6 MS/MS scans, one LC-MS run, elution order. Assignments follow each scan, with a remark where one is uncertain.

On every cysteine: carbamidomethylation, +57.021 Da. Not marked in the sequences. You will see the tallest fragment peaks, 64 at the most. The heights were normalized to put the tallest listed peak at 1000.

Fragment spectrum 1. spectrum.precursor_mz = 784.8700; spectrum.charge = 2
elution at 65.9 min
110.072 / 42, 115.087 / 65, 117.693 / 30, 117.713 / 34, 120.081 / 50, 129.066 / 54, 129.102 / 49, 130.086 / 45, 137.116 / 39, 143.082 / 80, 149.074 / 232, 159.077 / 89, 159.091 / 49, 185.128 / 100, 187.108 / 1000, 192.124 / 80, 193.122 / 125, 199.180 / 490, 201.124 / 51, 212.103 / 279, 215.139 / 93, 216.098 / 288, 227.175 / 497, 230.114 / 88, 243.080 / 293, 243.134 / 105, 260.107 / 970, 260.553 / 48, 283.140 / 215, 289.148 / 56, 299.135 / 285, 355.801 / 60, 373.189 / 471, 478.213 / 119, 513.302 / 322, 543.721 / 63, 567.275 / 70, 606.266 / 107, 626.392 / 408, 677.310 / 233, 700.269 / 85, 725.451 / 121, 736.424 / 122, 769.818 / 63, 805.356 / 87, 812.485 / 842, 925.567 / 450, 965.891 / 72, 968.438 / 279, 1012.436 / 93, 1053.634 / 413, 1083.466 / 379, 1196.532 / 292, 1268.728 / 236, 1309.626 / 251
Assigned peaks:
y4 478.21
y5 +Q 606.27
y6 +A 677.31
y7 +Q 805.36
y8 +Y 968.44
y9 +D 1083.47
y10 +L 1196.53
y11 +L 1309.63
b2 +MQ 260.11
b3 +L 373.19
y1-H2O 129.10
y1-NH3 130.09
b2-NH3 243.08
Candidate: MQLLDYQAQSDEK
P(correct): 99%

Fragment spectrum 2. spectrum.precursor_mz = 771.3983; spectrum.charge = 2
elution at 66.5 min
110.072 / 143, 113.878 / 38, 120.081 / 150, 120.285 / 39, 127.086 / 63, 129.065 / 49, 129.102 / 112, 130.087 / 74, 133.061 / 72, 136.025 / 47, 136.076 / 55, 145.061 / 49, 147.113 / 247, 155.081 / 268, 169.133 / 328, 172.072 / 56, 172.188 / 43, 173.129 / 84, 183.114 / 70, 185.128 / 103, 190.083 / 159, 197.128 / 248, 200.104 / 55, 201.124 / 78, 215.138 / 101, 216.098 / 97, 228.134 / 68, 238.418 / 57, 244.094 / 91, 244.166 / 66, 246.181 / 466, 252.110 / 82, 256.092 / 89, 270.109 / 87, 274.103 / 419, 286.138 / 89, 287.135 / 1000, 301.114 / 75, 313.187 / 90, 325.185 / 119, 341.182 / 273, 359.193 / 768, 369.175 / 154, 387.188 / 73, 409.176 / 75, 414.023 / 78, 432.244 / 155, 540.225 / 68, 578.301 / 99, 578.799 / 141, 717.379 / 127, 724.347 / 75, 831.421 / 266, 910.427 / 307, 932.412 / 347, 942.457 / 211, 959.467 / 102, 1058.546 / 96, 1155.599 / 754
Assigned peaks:
y1 +K 147.11
y2 +V 246.18
y4 +AD 432.24
y7 +GID 717.38
y7++ 359.19
y8 +N 831.42
y9 +Q 959.47
y10 +V 1058.55
y11 +P 1155.60
y11++ 578.30
b3 +TN[Deamidated]G 274.10
b4 +L 387.19
y1-H2O 129.10
y1-NH3 130.09
y9-NH3 942.46
b3-H2O 256.09
b4-H2O 369.18
internal PV-CO 169.13
internal NG 172.07
internal PV 197.13
internal VQ 228.13
internal N[Deamidated]GL 286.14
internal PVQ 325.19
y11++ M+1 578.80
Candidate: TN[Deamidated]GLPVQNGIDADVK
P(correct): 99%

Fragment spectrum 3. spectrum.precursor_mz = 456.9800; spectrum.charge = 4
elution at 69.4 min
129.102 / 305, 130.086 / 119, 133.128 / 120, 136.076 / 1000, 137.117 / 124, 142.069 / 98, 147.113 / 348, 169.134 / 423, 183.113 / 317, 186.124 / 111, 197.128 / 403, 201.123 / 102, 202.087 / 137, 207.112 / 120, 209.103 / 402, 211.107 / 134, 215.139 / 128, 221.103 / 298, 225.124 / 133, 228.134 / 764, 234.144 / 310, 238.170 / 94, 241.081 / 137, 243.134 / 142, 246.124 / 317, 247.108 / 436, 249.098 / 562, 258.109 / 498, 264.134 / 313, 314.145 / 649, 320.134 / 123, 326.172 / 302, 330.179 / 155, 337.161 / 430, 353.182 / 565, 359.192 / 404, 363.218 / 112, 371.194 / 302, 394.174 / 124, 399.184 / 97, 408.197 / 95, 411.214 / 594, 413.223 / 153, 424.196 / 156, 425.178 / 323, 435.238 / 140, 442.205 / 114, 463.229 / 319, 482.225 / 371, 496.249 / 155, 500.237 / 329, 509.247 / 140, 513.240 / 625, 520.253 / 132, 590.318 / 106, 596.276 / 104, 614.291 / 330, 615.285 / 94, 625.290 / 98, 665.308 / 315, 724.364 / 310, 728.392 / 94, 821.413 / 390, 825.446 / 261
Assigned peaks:
y1 +K 147.11
y3 +PD 359.19
y4 +H 496.25
y5 +E 625.29
y5+++ 209.10
y6 +V 724.36
y7 +P 821.41
y7++ 411.21
b2 +EL 243.13
b3 +Q 371.19
b4 +E 500.24
y1-H2O 129.10
y1-NH3 130.09
b2-H2O 225.12
b3-H2O 353.18
b4-H2O 482.23
a2 215.14
internal PVE 326.17
internal PVEH 463.23
Imm-Y 136.08
Candidate: ELQELVQ[Deamidated]YPVEHPDK
P(correct): 80%
Other possibilities: ELQELVQYPVEHPDK with an M+1 precursor (20%)

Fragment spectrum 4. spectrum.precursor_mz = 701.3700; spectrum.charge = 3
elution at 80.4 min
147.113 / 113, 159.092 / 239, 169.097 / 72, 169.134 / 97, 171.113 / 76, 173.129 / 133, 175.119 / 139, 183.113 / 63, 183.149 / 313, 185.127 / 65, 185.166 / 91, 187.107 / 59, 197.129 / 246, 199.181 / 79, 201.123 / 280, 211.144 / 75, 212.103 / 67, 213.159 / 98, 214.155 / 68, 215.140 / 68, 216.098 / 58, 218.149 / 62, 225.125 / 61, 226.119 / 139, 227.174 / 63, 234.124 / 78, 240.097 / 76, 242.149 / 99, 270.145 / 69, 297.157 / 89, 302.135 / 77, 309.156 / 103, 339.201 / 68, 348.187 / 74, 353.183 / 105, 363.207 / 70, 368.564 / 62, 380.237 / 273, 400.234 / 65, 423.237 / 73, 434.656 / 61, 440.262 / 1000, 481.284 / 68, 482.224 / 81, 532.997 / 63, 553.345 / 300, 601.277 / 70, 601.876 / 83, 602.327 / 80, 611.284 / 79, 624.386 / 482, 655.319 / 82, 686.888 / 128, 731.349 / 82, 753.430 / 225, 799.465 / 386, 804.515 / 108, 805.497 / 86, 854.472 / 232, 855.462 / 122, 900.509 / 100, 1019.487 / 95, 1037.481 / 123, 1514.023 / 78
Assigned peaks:
y1 +R 175.12
y4 +PPA 440.26
y5 +L 553.35
y6 +A 624.39
y7 +E 753.43
y8 +T 854.47
y14++ 686.89
b2 +QL 242.15
b10 1037.48
y4-NH3 423.24
b2-NH3 225.13
b3-NH3 353.18
b4-NH3 482.22
b10-H2O 1019.49
a2 214.16
internal PGG 212.10
internal TEA 302.14
internal PPGG 309.16
Candidate: QLQEETPPGGPLTEALPPAR with an M+1 precursor
P(correct): 90%

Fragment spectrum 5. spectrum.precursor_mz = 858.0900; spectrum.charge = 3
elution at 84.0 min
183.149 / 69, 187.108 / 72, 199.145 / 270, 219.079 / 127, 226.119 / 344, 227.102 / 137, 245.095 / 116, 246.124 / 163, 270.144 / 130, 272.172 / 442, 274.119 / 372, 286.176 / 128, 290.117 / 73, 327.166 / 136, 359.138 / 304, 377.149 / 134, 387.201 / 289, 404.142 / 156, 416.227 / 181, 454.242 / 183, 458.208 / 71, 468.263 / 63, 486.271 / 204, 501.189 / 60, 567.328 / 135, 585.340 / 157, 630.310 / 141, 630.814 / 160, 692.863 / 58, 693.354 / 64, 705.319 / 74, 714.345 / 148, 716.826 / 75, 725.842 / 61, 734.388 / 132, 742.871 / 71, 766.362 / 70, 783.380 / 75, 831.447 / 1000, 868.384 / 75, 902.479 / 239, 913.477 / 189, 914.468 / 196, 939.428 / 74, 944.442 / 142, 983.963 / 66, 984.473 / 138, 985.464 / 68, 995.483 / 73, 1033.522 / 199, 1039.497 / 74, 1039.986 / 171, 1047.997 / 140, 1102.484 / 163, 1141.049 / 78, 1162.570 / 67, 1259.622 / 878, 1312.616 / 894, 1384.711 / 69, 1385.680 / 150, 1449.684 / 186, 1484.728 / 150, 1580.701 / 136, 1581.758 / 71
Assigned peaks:
y2 +PR 272.17
y6 734.39
y7 +P 831.45
y7++ 416.23
y8 +A 902.48
y9 +M 1033.52
y10 +E 1162.57
y11 +P 1259.62
y11++ 630.31
y13 +PQ 1484.73
y13++ 742.87
y17++ 944.44
b2 +VV 199.15
b3 +S 286.18
b5 +WL 585.34
y14-NH3 1581.76
y18-NH3++ 985.46
b4-H2O 454.24
b5-H2O 567.33
internal VS 187.11
internal PQ 226.12
internal PE 227.10
internal SW-CO 246.12
internal SW 274.12
internal SWL 387.20
internal SSDN 404.14
internal VSWL 486.27
y11++ M+1 630.81
Candidate: VVSWLVSSDNPQPEMAPPVHEPR with an M+1 precursor
P(correct): 50%
Other possibilities: VVSWLVSSDN[Deamidated]PQPEMAPPVHEPR (40%)

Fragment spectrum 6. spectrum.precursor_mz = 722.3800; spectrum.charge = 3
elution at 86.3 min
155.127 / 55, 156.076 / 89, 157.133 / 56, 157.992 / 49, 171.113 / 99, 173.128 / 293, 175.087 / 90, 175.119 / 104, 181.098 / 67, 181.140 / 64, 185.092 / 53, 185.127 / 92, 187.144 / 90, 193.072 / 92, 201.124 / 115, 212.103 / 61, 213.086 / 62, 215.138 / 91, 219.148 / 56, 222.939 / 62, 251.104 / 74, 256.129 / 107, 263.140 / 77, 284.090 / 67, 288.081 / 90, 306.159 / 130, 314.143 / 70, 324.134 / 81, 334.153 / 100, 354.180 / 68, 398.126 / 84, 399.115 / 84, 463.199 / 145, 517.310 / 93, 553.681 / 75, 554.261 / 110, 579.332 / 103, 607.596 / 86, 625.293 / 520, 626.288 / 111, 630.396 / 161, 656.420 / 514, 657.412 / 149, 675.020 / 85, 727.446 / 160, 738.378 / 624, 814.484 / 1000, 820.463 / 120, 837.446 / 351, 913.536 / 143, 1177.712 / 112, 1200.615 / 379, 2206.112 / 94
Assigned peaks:
y1 +R 175.12
y6 656.42
y7 +A 727.45
y8 +S 814.48
y9 +V 913.54
y12 +N[Deamidated]GD 1200.62
b5 554.26
b6 +A 625.29
b7 +L 738.38
b8 +V 837.45
internal LA-CO 157.13
internal SL-CO 173.13
internal PS 185.09
internal LA 185.13
internal SL 201.12
internal SAP 256.13
internal N[Deamidated]GD 288.08
Candidate: DHTSLALVQN[Deamidated]GDVSAPSAILR
P(correct): 98%

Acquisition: Sample organism: Homo sapiens. Digested with trypsin. The peptide ions were fragmented by HCD.